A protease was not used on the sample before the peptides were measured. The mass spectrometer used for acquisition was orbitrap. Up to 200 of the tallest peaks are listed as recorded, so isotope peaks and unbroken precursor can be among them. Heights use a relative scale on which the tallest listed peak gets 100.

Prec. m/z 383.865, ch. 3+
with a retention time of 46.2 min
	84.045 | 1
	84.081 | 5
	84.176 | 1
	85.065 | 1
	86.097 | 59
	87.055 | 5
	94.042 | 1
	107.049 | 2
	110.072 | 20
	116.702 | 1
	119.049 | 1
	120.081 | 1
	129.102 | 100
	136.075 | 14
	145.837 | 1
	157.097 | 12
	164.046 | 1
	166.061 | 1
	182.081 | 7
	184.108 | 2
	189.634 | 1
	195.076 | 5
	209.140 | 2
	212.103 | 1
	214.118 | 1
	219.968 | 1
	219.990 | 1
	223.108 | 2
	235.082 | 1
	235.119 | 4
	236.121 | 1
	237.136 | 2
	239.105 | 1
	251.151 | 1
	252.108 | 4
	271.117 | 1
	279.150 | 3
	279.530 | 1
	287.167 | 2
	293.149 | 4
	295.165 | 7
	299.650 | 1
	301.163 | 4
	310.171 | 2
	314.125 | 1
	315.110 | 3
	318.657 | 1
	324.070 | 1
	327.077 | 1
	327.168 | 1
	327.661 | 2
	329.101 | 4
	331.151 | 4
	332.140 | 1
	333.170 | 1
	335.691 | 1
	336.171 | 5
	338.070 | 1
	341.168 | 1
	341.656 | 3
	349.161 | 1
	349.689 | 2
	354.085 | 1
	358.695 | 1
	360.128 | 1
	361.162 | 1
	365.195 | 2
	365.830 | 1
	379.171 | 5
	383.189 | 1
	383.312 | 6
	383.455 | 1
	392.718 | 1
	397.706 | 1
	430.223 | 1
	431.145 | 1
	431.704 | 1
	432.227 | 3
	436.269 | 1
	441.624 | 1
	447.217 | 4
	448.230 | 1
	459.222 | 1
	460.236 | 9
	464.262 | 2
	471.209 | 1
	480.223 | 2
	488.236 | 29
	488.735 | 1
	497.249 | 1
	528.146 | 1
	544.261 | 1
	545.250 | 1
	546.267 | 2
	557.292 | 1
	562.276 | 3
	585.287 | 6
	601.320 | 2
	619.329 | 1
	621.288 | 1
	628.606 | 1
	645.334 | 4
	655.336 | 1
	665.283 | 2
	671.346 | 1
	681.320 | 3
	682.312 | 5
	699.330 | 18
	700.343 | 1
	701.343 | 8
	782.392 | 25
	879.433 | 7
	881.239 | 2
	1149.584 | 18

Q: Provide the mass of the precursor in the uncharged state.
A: That works out to 1148.573 Da: (m/z − 1.00728) × 3.

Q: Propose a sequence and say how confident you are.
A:
1. GVNPHVNHLY [99%]

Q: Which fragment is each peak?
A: y1 +Y 182.081, y2 +L 295.165, y3 +H 432.227, y4 +N 546.267, y5 +V 645.334, y6 +H 782.392, y8++ +NP 497.249, b2 +GV 157.097, a2 129.102, precursor 1149.584, int. NP-CO 184.108, int. HV-CO 209.140, int. NP 212.103, int. VN 214.118, int. PH 235.119, int. HV 237.136, int. HL 251.151, int. NH 252.108, int. NPH 349.161, int. NHL 365.195, int. VNPH 448.230, int. VNHL 464.262, int. HVNH 488.236, int. PHVNH 585.287, imm. L/I 86.097, imm. N 87.055, imm. H 110.072, imm. Y 136.075, int. PH isotope 236.121

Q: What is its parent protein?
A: Plastin-3 (PLS3, P13797), residues 411 to 420.

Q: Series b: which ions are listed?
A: b2.

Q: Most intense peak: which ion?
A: It is a2 at m/z 129.102: the first 2 residues (GV), charge 1+, minus CO.

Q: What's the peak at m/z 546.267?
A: For m/z 546.267, the assignment is y4: the last 4 residues (NHLY), charge 1+.